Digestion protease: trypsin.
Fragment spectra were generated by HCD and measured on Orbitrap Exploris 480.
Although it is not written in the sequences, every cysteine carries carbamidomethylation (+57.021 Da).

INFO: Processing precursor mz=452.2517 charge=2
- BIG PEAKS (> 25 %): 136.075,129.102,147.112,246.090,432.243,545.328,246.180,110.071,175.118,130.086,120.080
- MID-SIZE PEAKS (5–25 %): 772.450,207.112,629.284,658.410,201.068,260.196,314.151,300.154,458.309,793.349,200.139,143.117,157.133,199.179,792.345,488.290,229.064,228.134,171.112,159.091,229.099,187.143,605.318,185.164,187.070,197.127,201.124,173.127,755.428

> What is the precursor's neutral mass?
902.489 Da, which is the difference m/z − 1.00728 multiplied by 2.

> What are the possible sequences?
1) MNIIGEVK, confident

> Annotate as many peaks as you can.
129.102 (y(1)-18) | 130.086 (y(1)-17) | 147.112 (y(1)) | 229.064 (b(2)-17) | 246.090 (b(2)) | 246.180 (y(2)) | 300.154 (internal-IGE) | 432.243 (y(4)) | 545.328 (y(5)) | 658.410 (y(6)) | 755.428 (y(7)-17) | 772.450 (y(7))

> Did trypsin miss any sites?
Missed sites: 0.

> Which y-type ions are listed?
y1, y2, y4, y5, y6 and y7.

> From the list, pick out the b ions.
b2.